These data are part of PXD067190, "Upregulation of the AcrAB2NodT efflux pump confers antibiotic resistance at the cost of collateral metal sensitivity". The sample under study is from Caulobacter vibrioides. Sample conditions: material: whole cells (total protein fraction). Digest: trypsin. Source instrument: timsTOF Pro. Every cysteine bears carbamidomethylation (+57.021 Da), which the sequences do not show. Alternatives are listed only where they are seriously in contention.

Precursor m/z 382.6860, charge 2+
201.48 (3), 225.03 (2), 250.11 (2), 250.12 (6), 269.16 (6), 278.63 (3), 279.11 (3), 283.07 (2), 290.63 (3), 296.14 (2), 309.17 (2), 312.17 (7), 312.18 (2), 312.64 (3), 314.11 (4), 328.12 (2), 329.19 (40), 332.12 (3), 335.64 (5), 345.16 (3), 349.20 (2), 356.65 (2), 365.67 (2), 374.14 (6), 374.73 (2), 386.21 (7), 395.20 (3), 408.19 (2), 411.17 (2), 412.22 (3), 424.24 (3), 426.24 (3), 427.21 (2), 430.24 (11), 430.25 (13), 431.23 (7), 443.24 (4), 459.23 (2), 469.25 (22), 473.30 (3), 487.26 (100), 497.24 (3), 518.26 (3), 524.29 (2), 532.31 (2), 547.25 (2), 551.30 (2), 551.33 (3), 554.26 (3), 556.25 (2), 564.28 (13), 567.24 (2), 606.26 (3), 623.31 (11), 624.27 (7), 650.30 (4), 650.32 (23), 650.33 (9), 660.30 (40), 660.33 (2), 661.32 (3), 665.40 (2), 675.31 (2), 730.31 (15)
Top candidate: NYGTPGR
Confidence: fairly high, 95%
PTMs: none
Formula: C32H49N11O11
Calculated mass: 763.3613 Da
Mass error: -5.0 ppm
Explained intensity: 45%
Bonds covered: 4 of 6
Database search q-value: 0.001
Protein: TonB-dependent receptor (CA606_05655, A0A290MW87)
Position in protein: 634-640
Measured neutral mass: 763.357 Da
Peptide ends: one end was not made by the enzyme
Stretches of unproven order: P5-R7
Assigned peaks: a2 at 250.12; y3-NH3 at 312.17; y3 at 329.19; y4 at 430.24; y5-H2O at 469.25; y5 at 487.26; y6 at 650.32